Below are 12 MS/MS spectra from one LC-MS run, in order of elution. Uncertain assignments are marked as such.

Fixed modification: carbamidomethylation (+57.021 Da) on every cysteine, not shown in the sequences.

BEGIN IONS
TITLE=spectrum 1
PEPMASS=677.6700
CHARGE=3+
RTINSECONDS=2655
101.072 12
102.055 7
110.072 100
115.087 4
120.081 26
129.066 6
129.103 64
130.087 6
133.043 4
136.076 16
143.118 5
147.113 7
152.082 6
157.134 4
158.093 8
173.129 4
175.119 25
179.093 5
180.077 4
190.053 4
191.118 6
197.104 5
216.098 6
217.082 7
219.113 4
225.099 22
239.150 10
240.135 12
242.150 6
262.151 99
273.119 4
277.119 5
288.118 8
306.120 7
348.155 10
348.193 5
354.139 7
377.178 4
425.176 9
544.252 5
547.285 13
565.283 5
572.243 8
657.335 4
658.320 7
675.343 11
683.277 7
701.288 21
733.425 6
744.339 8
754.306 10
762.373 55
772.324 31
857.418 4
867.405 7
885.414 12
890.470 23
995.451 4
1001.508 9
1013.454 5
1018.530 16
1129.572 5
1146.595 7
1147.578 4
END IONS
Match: HSEAFEALQQKSQGLDSR [high]
Intensity explained: 77%
Cleavages seen: 15 of 17
Protein match: Cytoskeleton-associated protein 4 (CKAP4, Q07065)
Ions assigned: 175.119 is y1, 262.151 is y2, 377.178 is y3, 547.285 is y5, 675.343 is y6, 762.373 is y7, 890.470 is y8, 1018.530 is y9, 1146.595 is y10, 225.099 is b2, 354.139 is b3, 425.176 is b4, 572.243 is b5, 701.288 is b6, 772.324 is b7, 885.414 is b8, 158.093 is y1-NH3, 657.335 is y6-H2O, 658.320 is y6-NH3, 1001.508 is y9-NH3, 1129.572 is y10-NH3, 565.283 is y10-NH3 2+, 683.277 is b6-H2O, 754.306 is b7-H2O, 867.405 is b8-H2O, 995.451 is b9-H2O, 197.104 is a2, 544.252 is a5, 857.418 is a8, 191.118 is int. AF-CO, 216.098 is int. SQ, 217.082 is int. SE, 219.113 is int. AF, 242.150 is int. LQ, 273.119 is int. SQG, 277.119 is int. FE, 288.118 is int. SEA, 348.155 is int. EAF, 101.072 is imm. Q, 102.055 is imm. E, 110.072 is imm. H, 120.081 is imm. F

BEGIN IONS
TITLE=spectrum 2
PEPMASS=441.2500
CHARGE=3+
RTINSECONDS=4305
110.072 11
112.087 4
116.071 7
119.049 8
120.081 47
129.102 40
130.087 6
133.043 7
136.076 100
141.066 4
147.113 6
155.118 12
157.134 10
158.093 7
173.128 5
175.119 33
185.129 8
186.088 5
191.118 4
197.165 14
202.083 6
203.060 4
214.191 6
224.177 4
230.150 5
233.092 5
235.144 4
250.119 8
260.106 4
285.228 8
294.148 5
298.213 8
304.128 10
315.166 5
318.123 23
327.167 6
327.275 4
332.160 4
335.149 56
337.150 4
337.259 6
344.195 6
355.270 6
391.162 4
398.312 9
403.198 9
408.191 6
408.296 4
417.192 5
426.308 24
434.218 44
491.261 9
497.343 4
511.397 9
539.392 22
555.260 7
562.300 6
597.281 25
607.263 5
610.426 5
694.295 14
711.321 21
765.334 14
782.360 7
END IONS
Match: KIIAIANYVCR via the M+1 peak [fairly high]
Intensity explained: 63%
Cleavages seen: 8 of 10
Protein match: Gamma-interferon-inducible protein 16 (IFI16, Q16666)
Ions assigned: 175.119 is y1, 335.149 is y2, 434.218 is y3, 597.281 is y4, 711.321 is y5, 782.360 is y6, 355.270 is b3, 426.308 is b4, 539.392 is b5, 610.426 is b6, 158.093 is y1-NH3, 318.123 is y2-NH3, 417.192 is y3-NH3, 694.295 is y5-NH3, 765.334 is y6-NH3, 224.177 is b2-H2O, 337.259 is b3-H2O, 408.296 is b4-H2O, 214.191 is a2, 327.275 is a3, 398.312 is a4, 511.397 is a5, 157.134 is int. IA-CO, 185.129 is int. IA, 186.088 is int. AN, 260.106 is int. VC, 298.213 is int. IIA, 112.087 is imm. R-NH3, 133.043 is imm. C(cam), 136.076 is imm. Y

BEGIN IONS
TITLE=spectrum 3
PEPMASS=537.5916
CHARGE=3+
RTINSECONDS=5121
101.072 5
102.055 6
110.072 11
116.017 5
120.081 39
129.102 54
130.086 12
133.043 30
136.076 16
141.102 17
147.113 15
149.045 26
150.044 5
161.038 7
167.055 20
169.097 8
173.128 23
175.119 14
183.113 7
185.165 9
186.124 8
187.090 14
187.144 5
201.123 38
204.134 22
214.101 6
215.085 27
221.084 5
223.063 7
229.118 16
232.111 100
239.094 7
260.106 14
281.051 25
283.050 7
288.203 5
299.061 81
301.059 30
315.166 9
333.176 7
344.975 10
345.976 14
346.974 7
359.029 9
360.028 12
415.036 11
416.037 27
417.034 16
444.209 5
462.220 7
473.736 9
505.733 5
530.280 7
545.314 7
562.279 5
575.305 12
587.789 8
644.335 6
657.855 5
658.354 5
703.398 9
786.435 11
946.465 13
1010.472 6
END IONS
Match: CVIDICM(ox)KLEEGK [high]
Intensity explained: 37%
Cleavages seen: 9 of 12
Protein match: Eukaryotic translation initiation factor 3 subunit D (EIF3D, O15371)
Ions assigned: 147.113 is y1, 204.134 is y2, 333.176 is y3, 462.220 is y4, 575.305 is y5, 703.398 is y6, 1010.472 is y8, 505.733 is y8 2+, 562.279 is y9 2+, 260.106 is b2, 129.102 is y1-H2O, 130.086 is y1-NH3, 186.124 is y2-H2O, 315.166 is y3-H2O, 444.209 is y4-H2O, 786.435 is y7-CH4SO, 946.465 is y8-CH4SO, 473.736 is y8-CH4SO 2+, 530.280 is y9-CH4SO 2+, 133.043 is a1, 232.111 is a2, 102.055 is imm. E

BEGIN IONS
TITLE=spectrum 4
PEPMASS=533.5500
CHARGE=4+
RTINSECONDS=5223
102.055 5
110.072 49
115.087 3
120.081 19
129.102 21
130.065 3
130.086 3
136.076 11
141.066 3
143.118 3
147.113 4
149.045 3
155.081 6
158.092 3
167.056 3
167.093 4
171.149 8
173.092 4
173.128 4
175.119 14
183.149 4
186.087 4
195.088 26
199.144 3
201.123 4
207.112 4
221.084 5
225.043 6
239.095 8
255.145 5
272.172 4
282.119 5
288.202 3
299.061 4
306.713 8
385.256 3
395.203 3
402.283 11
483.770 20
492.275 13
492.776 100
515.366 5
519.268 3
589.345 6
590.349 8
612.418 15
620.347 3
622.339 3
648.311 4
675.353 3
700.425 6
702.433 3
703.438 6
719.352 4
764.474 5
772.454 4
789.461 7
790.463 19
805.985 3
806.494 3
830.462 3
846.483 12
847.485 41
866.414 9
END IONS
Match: EAANAM(ox)KLERFEIPIKVR [fairly high]
Intensity explained: 17%
Cleavages seen: 6 of 17
Protein match: Long-chain-fatty-acid--CoA ligase 4 (ACSL4, O60488)
Ions assigned: 175.119 is y1, 402.283 is y3, 515.366 is y4, 612.418 is y5, 306.713 is y5 2+, 700.425 is y11 2+, 764.474 is y12 2+, 158.092 is y1-NH3, 385.256 is y3-NH3, 102.055 is a1, 173.092 is a2, 120.081 is imm. F

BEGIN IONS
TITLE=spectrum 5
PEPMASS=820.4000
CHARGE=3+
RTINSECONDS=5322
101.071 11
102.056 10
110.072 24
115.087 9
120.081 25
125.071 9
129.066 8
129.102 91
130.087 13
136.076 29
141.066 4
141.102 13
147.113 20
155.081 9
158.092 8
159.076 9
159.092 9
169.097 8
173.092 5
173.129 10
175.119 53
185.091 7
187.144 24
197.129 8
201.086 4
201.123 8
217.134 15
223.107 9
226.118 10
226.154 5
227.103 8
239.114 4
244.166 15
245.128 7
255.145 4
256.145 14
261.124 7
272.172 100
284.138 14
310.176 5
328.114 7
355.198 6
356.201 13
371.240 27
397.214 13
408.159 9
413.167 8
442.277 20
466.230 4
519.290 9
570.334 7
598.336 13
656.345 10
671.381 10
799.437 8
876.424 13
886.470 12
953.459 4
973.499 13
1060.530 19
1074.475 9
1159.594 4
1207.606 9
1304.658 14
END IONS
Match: TGKQEAQ(deam)AGPWPFSSSQTQPAVR [low]; or TGKQ(deam)EAQAGPWPFSSSQTQPAVR [very low]; or TGKQEAQAGPWPFSSSQTQPAVR via the M+1 peak [very low]
Protein match: Disabled homolog 2 (DAB2, P98082)
Ions assigned (best match): 175.119 is y1, 442.277 is y4, 570.334 is y5, 671.381 is y6, 799.437 is y7, 886.470 is y8, 973.499 is y9, 1060.530 is y10, 1207.606 is y11, 1304.658 is y12, 159.076 is b2, 158.092 is y1-NH3, 141.066 is b2-H2O, 397.214 is b4-H2O, 226.118 is int. AGP, 101.071 is imm. Q, 102.056 is imm. E, 120.081 is imm. F, 159.092 is imm. W

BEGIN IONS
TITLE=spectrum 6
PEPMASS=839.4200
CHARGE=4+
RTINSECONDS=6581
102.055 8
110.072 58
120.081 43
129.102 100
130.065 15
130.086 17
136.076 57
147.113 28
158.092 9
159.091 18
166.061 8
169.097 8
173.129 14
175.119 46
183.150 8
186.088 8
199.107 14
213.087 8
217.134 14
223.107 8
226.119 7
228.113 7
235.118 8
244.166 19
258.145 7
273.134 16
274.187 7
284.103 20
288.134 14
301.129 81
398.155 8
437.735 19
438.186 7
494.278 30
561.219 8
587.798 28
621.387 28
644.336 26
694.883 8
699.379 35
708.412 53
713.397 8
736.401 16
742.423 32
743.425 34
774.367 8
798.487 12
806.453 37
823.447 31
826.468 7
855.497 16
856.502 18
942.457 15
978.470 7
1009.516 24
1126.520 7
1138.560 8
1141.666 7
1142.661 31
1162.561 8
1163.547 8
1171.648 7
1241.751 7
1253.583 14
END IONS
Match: YHHGNRAPQLLIAPFKEEDEWDSPHIVR [fairly high]
Intensity explained: 48%
Cleavages seen: 13 of 27
Protein match: Prolyl 4-hydroxylase subunit alpha-2 (P4HA2, O15460)
Ions assigned: 175.119 is y1, 274.187 is y2, 621.387 is y5, 708.412 is y6, 823.447 is y7, 1009.516 is y8, 1138.560 is y9, 1253.583 is y10, 942.457 is y15 2+, 301.129 is b2, 438.186 is b3, 587.798 is b10 2+, 644.336 is b11 2+, 736.401 is b13 2+, 158.092 is y1-NH3, 273.134 is a2, 169.097 is int. AP, 226.119 is int. PQ, 235.118 is int. PH, 258.145 is int. KE, 102.055 is imm. E, 110.072 is imm. H, 120.081 is imm. F, 136.076 is imm. Y, 159.091 is imm. W

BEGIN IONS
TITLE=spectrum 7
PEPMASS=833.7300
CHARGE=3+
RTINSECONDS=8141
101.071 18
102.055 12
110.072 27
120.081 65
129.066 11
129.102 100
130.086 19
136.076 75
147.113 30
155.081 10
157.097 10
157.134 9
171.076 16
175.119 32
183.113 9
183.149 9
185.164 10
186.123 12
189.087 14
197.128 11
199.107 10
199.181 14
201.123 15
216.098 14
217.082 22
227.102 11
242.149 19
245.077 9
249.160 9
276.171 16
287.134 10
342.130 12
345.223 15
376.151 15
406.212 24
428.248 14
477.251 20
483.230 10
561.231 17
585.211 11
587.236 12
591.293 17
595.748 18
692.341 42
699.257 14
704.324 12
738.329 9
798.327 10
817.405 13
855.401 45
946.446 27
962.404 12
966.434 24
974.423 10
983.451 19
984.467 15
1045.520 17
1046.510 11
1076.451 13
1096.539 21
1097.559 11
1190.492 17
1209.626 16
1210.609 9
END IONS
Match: TDFKPEDENNVLIQYTNACVK via the M+1 peak [fairly high]
Intensity explained: 68%
Cleavages seen: 13 of 20
Protein match: Exocyst complex component 5 (EXOC5, O00471)
Ions assigned: 147.113 is y1, 406.212 is y3, 477.251 is y4, 591.293 is y5, 692.341 is y6, 855.401 is y7, 983.451 is y8, 1096.539 is y9, 1209.626 is y10, 217.082 is b2, 962.404 is b8, 1076.451 is b9, 1190.492 is b10, 595.748 is b10 2+, 129.102 is y1-H2O, 130.086 is y1-NH3, 966.434 is y8-NH3, 483.230 is y8-H2O 2+, 946.446 is y16-H2O 2+, 587.236 is b10-NH3 2+, 189.087 is a2, 199.107 is int. PE-CO, 216.098 is int. TN, 227.102 is int. PE, 242.149 is int. IQ, 245.077 is int. ED, 276.171 is int. FK, 287.134 is int. TNA, 342.130 is int. PED, 585.211 is int. PEDEN, 699.257 is int. PEDENN, 101.071 is imm. Q, 102.055 is imm. E, 120.081 is imm. F, 136.076 is imm. Y

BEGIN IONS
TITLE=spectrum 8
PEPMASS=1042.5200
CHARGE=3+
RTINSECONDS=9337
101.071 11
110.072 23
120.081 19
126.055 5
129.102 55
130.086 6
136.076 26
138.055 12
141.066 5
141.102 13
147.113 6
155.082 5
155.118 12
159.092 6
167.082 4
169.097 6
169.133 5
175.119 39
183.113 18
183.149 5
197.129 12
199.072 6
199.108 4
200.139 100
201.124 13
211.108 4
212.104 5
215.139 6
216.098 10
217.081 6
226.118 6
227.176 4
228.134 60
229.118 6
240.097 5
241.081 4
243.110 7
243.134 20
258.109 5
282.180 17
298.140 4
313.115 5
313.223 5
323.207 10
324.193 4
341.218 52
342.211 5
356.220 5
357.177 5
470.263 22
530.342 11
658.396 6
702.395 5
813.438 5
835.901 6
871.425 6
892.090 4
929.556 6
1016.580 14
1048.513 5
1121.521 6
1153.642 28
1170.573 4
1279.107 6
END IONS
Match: NLLEVSEVEQELACQNDHSSALQNIKR via the M+1 peak [fairly high]
Intensity explained: 62%
Cleavages seen: 12 of 26
Protein match: Vacuolar protein sorting-associated protein 45 (VPS45, Q9NRW7)
Ions assigned: 175.119 is y1, 530.342 is y4, 658.396 is y5, 929.556 is y8, 1016.580 is y9, 1153.642 is y10, 835.901 is y14 2+, 871.425 is y15 2+, 1170.573 is y20 2+, 228.134 is b2, 341.218 is b3, 470.263 is b4, 211.108 is b2-NH3, 323.207 is b3-H2O, 324.193 is b3-NH3, 200.139 is a2, 313.223 is a3, 199.072 is int. SE-H2O, 201.124 is int. EV-CO, 215.139 is int. LE-CO, 217.081 is int. SE, 227.176 is int. LL, 229.118 is int. EV, 240.097 is int. EQ-H2O, 243.110 is int. QN, 243.134 is int. LE, 258.109 is int. EQ, 356.220 is int. LLE, 357.177 is int. VEQ, 101.071 is imm. Q, 110.072 is imm. H

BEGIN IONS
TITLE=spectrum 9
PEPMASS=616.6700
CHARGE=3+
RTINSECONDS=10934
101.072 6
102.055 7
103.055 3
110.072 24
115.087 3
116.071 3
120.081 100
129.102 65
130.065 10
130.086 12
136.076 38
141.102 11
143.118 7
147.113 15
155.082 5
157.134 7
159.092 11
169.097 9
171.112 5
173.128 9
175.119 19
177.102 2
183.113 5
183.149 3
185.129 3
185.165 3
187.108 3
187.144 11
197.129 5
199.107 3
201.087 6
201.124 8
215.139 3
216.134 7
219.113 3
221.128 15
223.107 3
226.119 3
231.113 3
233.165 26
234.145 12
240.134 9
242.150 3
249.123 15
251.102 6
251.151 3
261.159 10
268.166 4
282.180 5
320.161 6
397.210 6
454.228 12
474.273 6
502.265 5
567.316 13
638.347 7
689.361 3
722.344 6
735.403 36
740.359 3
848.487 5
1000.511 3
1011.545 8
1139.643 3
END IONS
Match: IFTFAEKYLPALGYSK [high]
Intensity explained: 74%
Cleavages seen: 11 of 15
Protein match: Tyrosine--tRNA ligase, cytoplasmic (YARS1, P54577)
Ions assigned: 147.113 is y1, 234.145 is y2, 397.210 is y3, 199.107 is y3 2+, 454.228 is y4, 567.316 is y5, 638.347 is y6, 735.403 is y7, 848.487 is y8, 1011.545 is y9, 1139.643 is y10, 261.159 is b2, 1000.511 is b8, 129.102 is y1-H2O, 130.086 is y1-NH3, 216.134 is y2-H2O, 233.165 is a2, 141.102 is int. PA-CO, 143.118 is int. LG-CO, 157.134 is int. AL-CO, 169.097 is int. PA, 171.112 is int. LG, 185.129 is int. AL, 201.087 is int. AE, 219.113 is int. FA, 221.128 is int. FT-CO, 223.107 is int. YS-CO, 231.113 is int. FT-H2O, 242.150 is int. ALG, 249.123 is int. FT, 251.102 is int. YS, 282.180 is int. LPA, 320.161 is int. TFA, 502.265 is int. PALGY, 102.055 is imm. E, 120.081 is imm. F, 136.076 is imm. Y

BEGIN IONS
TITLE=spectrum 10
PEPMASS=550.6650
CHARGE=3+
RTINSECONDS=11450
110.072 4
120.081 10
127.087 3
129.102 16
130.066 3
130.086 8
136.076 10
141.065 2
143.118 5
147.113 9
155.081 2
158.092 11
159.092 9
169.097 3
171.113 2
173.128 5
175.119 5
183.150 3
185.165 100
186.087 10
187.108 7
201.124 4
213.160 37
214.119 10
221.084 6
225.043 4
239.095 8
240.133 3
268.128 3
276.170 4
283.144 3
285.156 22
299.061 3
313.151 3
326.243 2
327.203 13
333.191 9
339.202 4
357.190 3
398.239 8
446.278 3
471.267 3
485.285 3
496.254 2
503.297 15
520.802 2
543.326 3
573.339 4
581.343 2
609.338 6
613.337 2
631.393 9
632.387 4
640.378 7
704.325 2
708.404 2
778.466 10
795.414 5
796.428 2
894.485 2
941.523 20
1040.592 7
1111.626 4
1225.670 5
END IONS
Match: LVLVNAVYFKGLWK [high]
Intensity explained: 77%
Cleavages seen: 12 of 13
Protein match: Glia-derived nexin (SERPINE2, P07093)
Ions assigned: 147.113 is y1, 333.191 is y2, 446.278 is y3, 503.297 is y4, 631.393 is y5, 778.466 is y6, 941.523 is y7, 471.267 is y7 2+, 1040.592 is y8, 520.802 is y8 2+, 1111.626 is y9, 1225.670 is y10, 613.337 is y10 2+, 213.160 is b2, 326.243 is b3, 129.102 is y1-H2O, 130.086 is y1-NH3, 485.285 is y4-H2O, 185.165 is a2, 143.118 is int. AV-CO, 158.092 is int. NA-CO, 171.113 is int. AV, 186.087 is int. NA, 214.119 is int. VN, 276.170 is int. FK, 285.156 is int. VNA, 327.203 is int. LVN, 357.190 is int. GLW, 398.239 is int. LVNA, 496.254 is int. YFKG, 120.081 is imm. F, 136.076 is imm. Y, 159.092 is imm. W

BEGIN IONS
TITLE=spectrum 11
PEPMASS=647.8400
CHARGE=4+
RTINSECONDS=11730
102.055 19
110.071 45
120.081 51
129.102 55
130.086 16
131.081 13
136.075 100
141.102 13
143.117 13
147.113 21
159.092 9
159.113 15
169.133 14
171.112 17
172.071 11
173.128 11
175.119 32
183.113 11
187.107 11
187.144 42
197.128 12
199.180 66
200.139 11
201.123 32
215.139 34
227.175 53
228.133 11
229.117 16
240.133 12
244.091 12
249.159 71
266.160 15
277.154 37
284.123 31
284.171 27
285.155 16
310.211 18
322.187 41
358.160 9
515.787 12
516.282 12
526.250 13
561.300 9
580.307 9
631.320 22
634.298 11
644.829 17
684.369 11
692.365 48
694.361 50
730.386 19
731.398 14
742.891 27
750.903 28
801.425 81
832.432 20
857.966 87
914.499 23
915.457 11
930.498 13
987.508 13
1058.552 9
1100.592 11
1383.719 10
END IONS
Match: LYIGNLNESVTPADLEKVFAEHK via the M+1 peak [medium]; or LYIGNLN(deam)ESVTPADLEKVFAEHK [very low]
Protein match: Insulin-like growth factor 2 mRNA-binding protein 1 (IGF2BP1, Q9NZI8)
Ions assigned (best match): 147.113 is y1, 284.171 is y2, 631.320 is y5, 730.386 is y6, 1383.719 is y12, 692.365 is y12 2+, 742.891 is y13 2+, 277.154 is b2, 561.300 is b5, 129.102 is y1-H2O, 130.086 is y1-NH3, 266.160 is y2-H2O, 249.159 is a2, 284.123 is int. PAD, 285.155 is int. IGN, 358.160 is int. DLE, 526.250 is int. PADLE, 102.055 is imm. E, 110.071 is imm. H, 120.081 is imm. F, 136.075 is imm. Y

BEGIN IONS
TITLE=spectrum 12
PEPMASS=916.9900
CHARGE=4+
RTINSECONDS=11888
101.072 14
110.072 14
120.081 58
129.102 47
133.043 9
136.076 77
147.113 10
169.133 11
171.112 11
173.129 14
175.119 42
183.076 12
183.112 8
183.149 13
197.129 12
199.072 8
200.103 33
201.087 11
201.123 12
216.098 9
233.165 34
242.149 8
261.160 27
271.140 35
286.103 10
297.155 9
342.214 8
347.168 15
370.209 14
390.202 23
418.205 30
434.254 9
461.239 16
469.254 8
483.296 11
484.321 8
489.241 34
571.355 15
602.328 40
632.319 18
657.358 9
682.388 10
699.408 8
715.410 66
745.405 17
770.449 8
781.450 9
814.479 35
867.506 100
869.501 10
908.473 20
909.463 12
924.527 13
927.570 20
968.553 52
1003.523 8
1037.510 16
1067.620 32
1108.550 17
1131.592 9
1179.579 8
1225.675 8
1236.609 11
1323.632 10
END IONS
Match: AQAVLQAVTAVQTAN(deam)TPLSGTTVSESAVTPAQSPVLR [low]; or AQAVLQAVTAVQ(deam)TANTPLSGTTVSESAVTPAQSPVLR [very low]; or AQAVLQAVTAVQTANTPLSGTTVSESAVTPAQSPVLR via the M+1 peak [very low]
Protein match: Polypyrimidine tract-binding protein 2 (PTBP2, Q9UKA9)
Ions assigned (best match): 175.119 is y1, 484.321 is y4, 571.355 is y5, 699.408 is y6, 770.449 is y7, 867.506 is y8, 434.254 is y8 2+, 968.553 is y9, 1067.620 is y10, 1225.675 is y12, 200.103 is b2, 271.140 is b3, 370.209 is b4, 483.296 is b5, 682.388 is b7, 781.450 is b8, 183.076 is b2-NH3, 342.214 is a4, 297.155 is int. PAQ, 101.072 is imm. Q

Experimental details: The specimen is from Homo sapiens. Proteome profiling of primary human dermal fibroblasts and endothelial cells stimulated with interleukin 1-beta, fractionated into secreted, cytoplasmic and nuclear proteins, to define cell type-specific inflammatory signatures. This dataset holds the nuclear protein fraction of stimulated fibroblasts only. Experimental condition: material: fibroblast cells; treatment: interleukin 1-beta; extract: nuclear protein fraction; method: data-dependent LC-MS/MS, Q Exactive, label-free. Digestion: trypsin. MS/MS fragmentation: HCD.